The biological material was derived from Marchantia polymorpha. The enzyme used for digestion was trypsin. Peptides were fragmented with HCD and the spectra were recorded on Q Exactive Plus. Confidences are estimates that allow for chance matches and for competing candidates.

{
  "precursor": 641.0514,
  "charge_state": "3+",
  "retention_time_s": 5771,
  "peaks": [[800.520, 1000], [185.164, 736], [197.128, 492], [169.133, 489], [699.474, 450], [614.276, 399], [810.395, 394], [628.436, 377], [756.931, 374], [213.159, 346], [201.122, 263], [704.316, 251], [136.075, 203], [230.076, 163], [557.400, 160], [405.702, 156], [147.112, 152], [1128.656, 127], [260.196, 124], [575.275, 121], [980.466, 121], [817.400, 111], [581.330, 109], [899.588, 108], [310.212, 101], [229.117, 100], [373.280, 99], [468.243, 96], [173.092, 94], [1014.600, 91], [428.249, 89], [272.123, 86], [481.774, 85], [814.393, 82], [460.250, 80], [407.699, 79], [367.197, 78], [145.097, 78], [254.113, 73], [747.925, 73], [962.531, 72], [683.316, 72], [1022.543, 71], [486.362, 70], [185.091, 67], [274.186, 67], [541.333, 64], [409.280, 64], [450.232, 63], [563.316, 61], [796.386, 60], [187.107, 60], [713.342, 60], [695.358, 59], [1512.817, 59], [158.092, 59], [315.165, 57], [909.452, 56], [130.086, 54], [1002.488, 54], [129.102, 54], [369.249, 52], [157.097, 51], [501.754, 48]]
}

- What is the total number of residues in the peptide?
  The peptide is 19 residues long.

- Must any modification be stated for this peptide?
  No modifications to list.

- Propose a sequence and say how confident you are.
  LVPVPSSINDVTAAALLLK [confident, 99%]

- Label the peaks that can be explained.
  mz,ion
800.52,y8
185.16,a2
197.13,internal VP
169.13,internal VP-CO
699.47,y7
614.28,internal PSSIND
628.44,y6
756.93,y15++
213.16,b2
201.12,internal SI
230.08,internal ND
557.40,y5
147.11,y1
1128.66,y11
260.20,y2
581.33,internal PVPSSI
899.59,y9
310.21,b3
373.28,y3
468.24,internal PVPSS
173.09,internal TA
272.12,internal PSS
145.10,internal TA-CO
254.11,internal PSS-H2O
747.93,y15-H2O++
1022.54,b10
486.36,y4
185.09,internal PS
409.28,b4
315.17,internal SIN
130.09,y1-NH3
129.10,y1-H2O
369.25,internal AALL
157.10,internal PS-CO